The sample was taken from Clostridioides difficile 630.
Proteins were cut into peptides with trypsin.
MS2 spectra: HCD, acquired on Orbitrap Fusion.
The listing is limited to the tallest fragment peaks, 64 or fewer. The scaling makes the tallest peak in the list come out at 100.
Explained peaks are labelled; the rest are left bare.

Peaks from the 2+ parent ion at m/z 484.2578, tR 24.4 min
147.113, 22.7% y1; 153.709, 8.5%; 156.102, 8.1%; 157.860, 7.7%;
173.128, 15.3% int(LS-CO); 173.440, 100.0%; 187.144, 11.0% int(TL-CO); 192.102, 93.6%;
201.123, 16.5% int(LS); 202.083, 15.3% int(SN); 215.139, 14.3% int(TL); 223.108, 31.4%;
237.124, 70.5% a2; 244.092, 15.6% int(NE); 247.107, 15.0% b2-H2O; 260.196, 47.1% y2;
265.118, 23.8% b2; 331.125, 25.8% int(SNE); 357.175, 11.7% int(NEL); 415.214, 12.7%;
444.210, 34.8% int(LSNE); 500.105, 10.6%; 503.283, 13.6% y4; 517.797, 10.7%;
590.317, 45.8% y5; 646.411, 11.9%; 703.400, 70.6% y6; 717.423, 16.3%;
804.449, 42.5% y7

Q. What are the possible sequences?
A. YTLSNELK
Confidence: 0.99

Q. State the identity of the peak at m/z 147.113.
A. The peak at m/z 147.113 is the ion y1, which here means the last residue (K), charge 1+.

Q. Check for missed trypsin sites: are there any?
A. Count: 0.

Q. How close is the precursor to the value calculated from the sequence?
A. Referenced to the computed m/z of 484.2584, the error is -1.2 ppm.